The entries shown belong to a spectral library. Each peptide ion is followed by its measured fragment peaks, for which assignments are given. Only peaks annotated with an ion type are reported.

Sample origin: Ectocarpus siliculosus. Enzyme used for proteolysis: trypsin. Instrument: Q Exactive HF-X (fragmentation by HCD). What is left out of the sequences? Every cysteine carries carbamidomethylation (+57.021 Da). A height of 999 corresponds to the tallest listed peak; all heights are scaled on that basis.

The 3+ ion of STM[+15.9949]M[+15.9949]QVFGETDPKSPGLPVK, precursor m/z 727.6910
mz 161.092; i 109; ion a(2) / mz 171.076; i 100; ion b(2)-H2O / mz 189.087; i 202; ion b(2) / mz 313.190; i 107; ion int(PKS) / mz 336.122; i 182; ion b(3) /
mz 343.234; i 546; ion y(3) / mz 423.135; i 107; ion int(M[+15.9949]M[+15.9949]Q) / mz 461.789; i 999; ion y(9)++ / mz 522.204; i 111; ion int(M[+15.9949]M[+15.9949]QV) / mz 569.827; i 99; ion y(11)++ /
mz 580.348; i 197; ion int(PKSPGL) / mz 610.397; i 542; ion y(6) / mz 662.860; i 305; ion y(13)++ / mz 664.997; i 175; ion y(18)+++ / mz 697.425; i 405; ion y(7) /
mz 706.358; i 98; ion p-CH4SO+++ / mz 721.691; i 105; ion p-H2O+++ / mz 736.394; i 639; ion y(14)++ / mz 785.927; i 326; ion y(15)++ / mz 786.428; i 359; ion y(15)++ M+1 /
mz 841.448; i 201; ion y(16)-NH3++ / mz 849.958; i 162; ion y(16)++ / mz 922.574; i 516; ion y(9)
Posterior probability: 99%

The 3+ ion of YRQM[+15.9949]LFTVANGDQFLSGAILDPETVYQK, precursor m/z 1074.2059
mz 258.145; i 65; ion y(2)-NH3 / mz 275.172; i 53; ion y(2) / mz 292.130; i 78; ion int(YQ) / mz 329.183; i 65; ion int(LSGA) / mz 358.136; i 55; ion int(ANGD) /
mz 415.159; i 55; ion int(NGDQ) / mz 427.219; i 55; ion int(PETV) / mz 438.235; i 258; ion y(3) / mz 537.303; i 78; ion y(4) / mz 638.349; i 132; ion y(5) /
mz 708.348; i 110; ion b(5) / mz 718.341; i 68; ion int(PETVYQ) / mz 762.349; i 98; ion b(13)-NH3++ / mz 770.865; i 103; ion b(13)++ / mz 835.391; i 78; ion b(14)-H2O++ /
mz 844.396; i 209; ion b(14)++ / mz 846.425; i 52; ion y(7)-H2O / mz 855.415; i 180; ion b(6) / mz 864.445; i 999; ion y(7) / mz 935.452; i 53; ion b(16)-H2O++ /
mz 956.464; i 155; ion b(7) / mz 962.452; i 55; ion y(8)-NH3 / mz 979.471; i 467; ion y(8) / mz 999.471; i 54; ion b(18)-H2O++ / mz 1008.490; i 48; ion b(18)++ /
mz 1055.532; i 335; ion b(8) / mz 1092.555; i 584; ion y(9) / mz 1126.569; i 208; ion b(9) / mz 1205.640; i 313; ion y(10) / mz 1240.606; i 117; ion b(10) /
mz 1276.672; i 138; ion y(11) / mz 1333.702; i 338; ion y(12) / mz 1348.655; i 56; ion b(12)-CH4SO / mz 1412.671; i 130; ion b(12) / mz 1420.729; i 376; ion y(13) /
mz 1533.821; i 131; ion y(14) / mz 1540.723; i 98; ion b(13) / mz 1687.790; i 66; ion b(14)
Posterior probability: 99%

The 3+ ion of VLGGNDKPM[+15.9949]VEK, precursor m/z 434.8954
mz 102.055; i 316; ion imm. E / mz 129.102; i 938; ion y(1)-H2O / mz 130.086; i 326; ion y(1)-NH3 / mz 147.113; i 593; ion y(1) / mz 185.165; i 999; ion a(2) /
mz 213.160; i 180; ion b(2) / mz 229.094; i 66; ion int(GGN) / mz 258.145; i 148; ion y(2)-H2O / mz 276.156; i 144; ion y(2) / mz 344.121; i 126; ion int(GGND) /
mz 488.742; i 71; ion y(8)++ / mz 513.764; i 579; ion y(10)-CH4SO++ / mz 517.252; i 103; ion y(9)++ / mz 545.763; i 721; ion y(10)++ / mz 555.316; i 221; ion y(5)-CH4SO /
mz 570.306; i 193; ion y(11)-CH4SO++ / mz 602.307; i 235; ion y(11)++ / mz 619.314; i 305; ion y(5)
Posterior probability: 99%

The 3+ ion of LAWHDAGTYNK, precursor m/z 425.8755
mz 110.072; i 723; ion imm. H / mz 129.103; i 999; ion y(1)-H2O / mz 130.087; i 380; ion y(1)-NH3 / mz 136.076; i 623; ion imm. Y / mz 147.113; i 677; ion y(1) /
mz 157.134; i 472; ion a(2) / mz 159.092; i 133; ion imm. W / mz 185.128; i 163; ion b(2) / mz 244.131; i 125; ion y(2)-NH3 / mz 261.155; i 214; ion y(2) /
mz 395.181; i 102; ion int(AWH) / mz 453.210; i 605; ion y(8)++ / mz 537.737; i 137; ion y(9)-NH3++ / mz 546.245; i 141; ion y(9)++ / mz 581.768; i 138; ion y(10)++ /
mz 653.325; i 132; ion y(6) / mz 768.354; i 282; ion y(7) / mz 905.405; i 144; ion y(8)
Posterior probability: 99%